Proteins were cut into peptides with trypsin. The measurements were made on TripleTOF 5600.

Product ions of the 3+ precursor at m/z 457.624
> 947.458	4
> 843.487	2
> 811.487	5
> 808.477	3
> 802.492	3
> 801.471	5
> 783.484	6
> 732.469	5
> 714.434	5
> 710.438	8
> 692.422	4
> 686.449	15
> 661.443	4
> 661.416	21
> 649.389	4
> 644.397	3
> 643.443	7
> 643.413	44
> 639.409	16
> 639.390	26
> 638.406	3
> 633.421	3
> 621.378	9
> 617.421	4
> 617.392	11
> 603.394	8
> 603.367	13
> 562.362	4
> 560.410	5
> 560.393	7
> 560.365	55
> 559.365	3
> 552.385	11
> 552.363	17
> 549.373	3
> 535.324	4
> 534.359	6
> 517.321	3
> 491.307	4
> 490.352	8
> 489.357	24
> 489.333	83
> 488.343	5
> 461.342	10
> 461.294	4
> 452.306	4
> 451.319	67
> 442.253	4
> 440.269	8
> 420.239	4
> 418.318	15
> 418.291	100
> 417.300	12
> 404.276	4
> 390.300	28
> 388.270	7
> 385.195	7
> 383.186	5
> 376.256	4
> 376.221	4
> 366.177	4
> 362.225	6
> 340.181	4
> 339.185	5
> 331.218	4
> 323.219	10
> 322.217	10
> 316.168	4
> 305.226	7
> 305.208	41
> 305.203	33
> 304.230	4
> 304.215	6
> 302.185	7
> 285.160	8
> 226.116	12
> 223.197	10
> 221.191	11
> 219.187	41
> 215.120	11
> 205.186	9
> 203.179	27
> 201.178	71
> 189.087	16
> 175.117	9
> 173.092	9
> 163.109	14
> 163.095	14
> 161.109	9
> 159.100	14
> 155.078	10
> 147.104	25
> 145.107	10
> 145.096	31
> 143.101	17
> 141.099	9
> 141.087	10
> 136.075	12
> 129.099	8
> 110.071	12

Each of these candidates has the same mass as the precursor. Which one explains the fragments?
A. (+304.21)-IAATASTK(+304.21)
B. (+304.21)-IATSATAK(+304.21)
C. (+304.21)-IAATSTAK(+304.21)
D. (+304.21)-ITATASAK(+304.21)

(+304.21)-IAATASTK(+304.21) (A). b and y ions matched in the spectrum: 10 for A, 3 for B, 7 for C and 3 for D.

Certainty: firm
Peak identities: 451.319 [y1] | 552.363 [y2] | 639.390 [y3] | 710.438 [y4] | 811.487 [y5] | 418.291 [b1] | 489.333 [b2] | 560.365 [b3] | 661.416 [b4] | 732.469 [b5] | 534.359 [y2-H2O] | 621.378 [y3-H2O] | 692.422 [y4-H2O] | 643.413 [b4-H2O] | 714.434 [b5-H2O] | 801.471 [b6-H2O] | 390.300 [a1] | 461.342 [a2] | 633.421 [a4]